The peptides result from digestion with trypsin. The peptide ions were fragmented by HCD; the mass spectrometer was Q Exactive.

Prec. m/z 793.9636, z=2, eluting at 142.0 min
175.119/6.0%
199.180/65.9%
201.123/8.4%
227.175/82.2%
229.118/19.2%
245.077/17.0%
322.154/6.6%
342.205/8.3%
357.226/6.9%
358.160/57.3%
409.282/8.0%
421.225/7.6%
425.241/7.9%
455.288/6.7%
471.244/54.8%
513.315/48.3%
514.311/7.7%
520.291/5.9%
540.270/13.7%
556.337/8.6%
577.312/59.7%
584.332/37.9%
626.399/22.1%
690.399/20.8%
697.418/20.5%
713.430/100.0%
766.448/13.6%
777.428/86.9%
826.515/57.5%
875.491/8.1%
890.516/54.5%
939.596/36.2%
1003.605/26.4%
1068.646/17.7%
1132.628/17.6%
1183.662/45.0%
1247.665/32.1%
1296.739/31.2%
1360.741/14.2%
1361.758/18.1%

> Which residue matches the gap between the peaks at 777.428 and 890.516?
A difference of 113.088 is observed; it matches leucine or isoleucine (L/I), residue mass 113.084.

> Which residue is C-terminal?
Arginine, written R.

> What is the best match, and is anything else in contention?
LLLDELLSLGVVM(ox)R [0.99]

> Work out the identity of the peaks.
y1 at 175.12 | y2 at 322.15 | y3 at 421.23 | y4 at 520.29 | y5 at 577.31 | y6 at 690.40 | y7 at 777.43 | y8 at 890.52 | y9 at 1003.61 | y10 at 1132.63 | y11 at 1247.67 | y12 at 1360.74 | b2 at 227.18 | b4 at 455.29 | b5 at 584.33 | b6 at 697.42 | y3-CH4SO at 357.23 | y5-CH4SO at 513.32 | y6-CH4SO at 626.40 | y7-CH4SO at 713.43 | y8-CH4SO at 826.52 | y9-CH4SO at 939.60 | y10-CH4SO at 1068.65 | y11-CH4SO at 1183.66 | a2 at 199.18 | a5 at 556.34 | int. LS at 201.12 | int. LD at 229.12 | int. DE at 245.08 | int. LLD at 342.21 | int. LDE at 358.16 | int. LLDE at 471.24